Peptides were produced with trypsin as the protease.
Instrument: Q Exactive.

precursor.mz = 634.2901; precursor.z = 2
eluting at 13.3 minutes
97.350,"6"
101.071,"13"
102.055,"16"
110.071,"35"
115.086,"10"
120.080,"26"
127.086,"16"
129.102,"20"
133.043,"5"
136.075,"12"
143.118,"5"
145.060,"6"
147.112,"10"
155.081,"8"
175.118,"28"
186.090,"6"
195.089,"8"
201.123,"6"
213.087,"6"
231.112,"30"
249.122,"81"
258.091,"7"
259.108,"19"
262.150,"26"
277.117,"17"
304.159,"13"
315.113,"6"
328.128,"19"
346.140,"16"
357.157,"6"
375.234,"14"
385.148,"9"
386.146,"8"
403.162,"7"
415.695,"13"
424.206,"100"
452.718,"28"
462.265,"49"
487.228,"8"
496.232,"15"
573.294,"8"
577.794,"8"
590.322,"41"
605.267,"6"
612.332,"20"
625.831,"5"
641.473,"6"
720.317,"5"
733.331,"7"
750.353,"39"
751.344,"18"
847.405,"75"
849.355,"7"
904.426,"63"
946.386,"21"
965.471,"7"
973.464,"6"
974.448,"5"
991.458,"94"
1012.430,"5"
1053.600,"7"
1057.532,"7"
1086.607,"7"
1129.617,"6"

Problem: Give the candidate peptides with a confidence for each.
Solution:
#1 EFSGPC[Carbamidomethyl]QSLSR - 99%

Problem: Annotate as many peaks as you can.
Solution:
424.21,y7++
991.46,y9
249.12,a2
847.41,y7
904.43,y8
462.27,y4
590.32,y5
750.35,y6
175.12,y1
452.72,y8++
120.08,F immonium
262.15,y2
259.11,b2-H2O
277.12,b2
127.09,int GP-CO
102.06,a1
346.14,b3-H2O
496.23,y9++
375.23,y3
101.07,Q immonium
415.70,y7-NH3++
573.29,y5-NH3
386.15,int PC[Carbamidomethyl]Q
155.08,int GP
487.23,y9-H2O++
403.16,b4-H2O
733.33,y6-NH3
258.09,int PC[Carbamidomethyl]
315.11,int GPC[Carbamidomethyl]
201.12,int SL
145.06,int SG
133.04,C(cam) immonium

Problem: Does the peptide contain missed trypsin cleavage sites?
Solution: No missed cleavages.

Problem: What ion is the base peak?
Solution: m/z 424.206 is assigned as y7++, that is, the last 7 residues (PCQSLSR), charge 2+.

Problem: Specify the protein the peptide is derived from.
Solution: Ion transport domain-containing protein (A0A8C0RUL1), residues 318 to 328 (shared; other genes: 1).

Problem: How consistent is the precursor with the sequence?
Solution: Expected m/z 634.2904; deviation -0.5 ppm.